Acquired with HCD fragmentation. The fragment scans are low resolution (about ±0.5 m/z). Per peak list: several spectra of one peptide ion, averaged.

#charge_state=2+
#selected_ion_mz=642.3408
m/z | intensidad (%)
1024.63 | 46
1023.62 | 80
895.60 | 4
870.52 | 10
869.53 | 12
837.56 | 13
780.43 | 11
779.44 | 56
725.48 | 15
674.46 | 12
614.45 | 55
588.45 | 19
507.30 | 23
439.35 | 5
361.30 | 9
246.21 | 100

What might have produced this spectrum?
FLPGGSHAGVDVK
Posterior probability: 0.99

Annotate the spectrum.
246.21 → y2
1023.62 → y11
1024.63 → y11 iso1
588.45 → y6
725.48 → y7
869.53 → y9
361.30 → y3
895.60 → a10

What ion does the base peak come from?
The annotation at m/z 246.21 is y2, which stands for the last 2 residues (VK), charge 1+.

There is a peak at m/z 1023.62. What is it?
Identity of m/z 1023.62: y11 - the last 11 residues (PGGSHAGVDVK), charge 1+.

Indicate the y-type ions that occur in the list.
y2, y3, y6, y7, y9 and y11.